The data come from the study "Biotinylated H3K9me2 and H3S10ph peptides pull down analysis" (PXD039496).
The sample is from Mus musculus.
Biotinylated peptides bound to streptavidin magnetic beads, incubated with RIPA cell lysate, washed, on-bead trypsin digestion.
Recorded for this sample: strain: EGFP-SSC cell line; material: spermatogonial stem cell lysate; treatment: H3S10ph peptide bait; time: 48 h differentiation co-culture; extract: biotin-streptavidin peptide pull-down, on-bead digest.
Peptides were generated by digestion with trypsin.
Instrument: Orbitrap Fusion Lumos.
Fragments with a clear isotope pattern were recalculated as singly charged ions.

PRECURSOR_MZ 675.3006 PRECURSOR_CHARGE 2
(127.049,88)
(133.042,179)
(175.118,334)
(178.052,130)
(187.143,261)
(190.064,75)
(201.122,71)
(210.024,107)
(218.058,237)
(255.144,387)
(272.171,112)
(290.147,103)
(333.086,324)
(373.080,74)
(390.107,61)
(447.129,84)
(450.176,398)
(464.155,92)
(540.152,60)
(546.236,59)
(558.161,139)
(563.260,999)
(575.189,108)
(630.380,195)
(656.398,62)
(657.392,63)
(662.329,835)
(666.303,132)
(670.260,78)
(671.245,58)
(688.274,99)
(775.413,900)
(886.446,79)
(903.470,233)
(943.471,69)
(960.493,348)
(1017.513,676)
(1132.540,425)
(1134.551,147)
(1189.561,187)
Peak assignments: 133.042 a1; 175.118 y1; 190.064 a2; 218.058 b2; 290.147 y2; 333.086 b3; 390.107 b4; 447.129 b5; 450.176 y3; 546.236 y4-17; 558.161 b6-17; 563.260 y4; 575.189 b6; 662.329 y5; 670.260 b7-18; 671.245 b7-17; 688.274 b7; 775.413 y6; 886.446 y7-17; 903.470 y7; 943.471 y8-17; 960.493 y8; 1017.513 y9; 1132.540 y10; 1189.561 y11
Peptide candidates:
1) C(cam)GDGGQLVLC(cam)DR - 0.99
PTMs: carbamidomethylation on C1 and carbamidomethylation on C10 | Calculated mass: 1348.5864 Da | Share of listed intensity explained: 78% | Bond coverage: 11 of 11 | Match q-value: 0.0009 | Neutral mass: 1348.587 Da | Residues the ladder does not order: none